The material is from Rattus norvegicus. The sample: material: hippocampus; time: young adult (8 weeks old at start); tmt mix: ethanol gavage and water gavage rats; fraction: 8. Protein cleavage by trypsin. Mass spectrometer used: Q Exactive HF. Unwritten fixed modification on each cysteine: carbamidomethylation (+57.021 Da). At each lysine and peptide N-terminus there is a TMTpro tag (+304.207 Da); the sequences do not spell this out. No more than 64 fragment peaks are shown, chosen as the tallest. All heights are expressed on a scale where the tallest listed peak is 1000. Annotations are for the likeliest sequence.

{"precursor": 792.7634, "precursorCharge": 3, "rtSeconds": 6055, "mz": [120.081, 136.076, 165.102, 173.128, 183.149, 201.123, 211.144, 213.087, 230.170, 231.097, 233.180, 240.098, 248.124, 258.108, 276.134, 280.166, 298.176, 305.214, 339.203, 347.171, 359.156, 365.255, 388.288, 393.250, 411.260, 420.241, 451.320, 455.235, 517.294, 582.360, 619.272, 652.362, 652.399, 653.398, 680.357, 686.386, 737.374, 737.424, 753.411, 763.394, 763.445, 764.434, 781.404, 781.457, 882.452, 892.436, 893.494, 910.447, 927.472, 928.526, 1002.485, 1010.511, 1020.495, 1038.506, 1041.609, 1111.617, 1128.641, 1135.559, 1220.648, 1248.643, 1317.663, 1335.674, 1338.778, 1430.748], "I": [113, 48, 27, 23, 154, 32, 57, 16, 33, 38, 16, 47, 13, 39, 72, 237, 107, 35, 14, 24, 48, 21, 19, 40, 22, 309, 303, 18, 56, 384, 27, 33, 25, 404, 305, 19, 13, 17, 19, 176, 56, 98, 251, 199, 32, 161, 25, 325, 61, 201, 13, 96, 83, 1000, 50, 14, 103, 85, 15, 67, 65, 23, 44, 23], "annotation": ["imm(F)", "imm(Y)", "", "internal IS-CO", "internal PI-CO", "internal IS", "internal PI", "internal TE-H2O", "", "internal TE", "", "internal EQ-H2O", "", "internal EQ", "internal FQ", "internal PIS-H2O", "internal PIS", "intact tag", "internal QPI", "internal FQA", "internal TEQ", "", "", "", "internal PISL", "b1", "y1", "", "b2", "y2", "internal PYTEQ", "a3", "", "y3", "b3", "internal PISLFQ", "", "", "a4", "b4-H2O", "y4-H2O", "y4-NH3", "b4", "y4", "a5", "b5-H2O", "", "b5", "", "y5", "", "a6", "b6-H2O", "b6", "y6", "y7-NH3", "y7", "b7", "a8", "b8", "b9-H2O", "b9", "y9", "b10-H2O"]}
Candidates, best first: {"DPYTEQPISLFQAMK": "99%"}
PTMs: only the fixed ones
Chemical formula: C96[13C]14H172N20[15N]4O31S
Calculated monoisotopic mass: 2375.2692 Da
Precursor mass error: -0.4 ppm
Intensity explained: 95%
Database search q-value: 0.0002
Source protein: Plectin (Plec, P30427)
Species: Rattus norvegicus
Precursor neutral mass: 2375.268 Da
Residues whose order the peaks leave open: none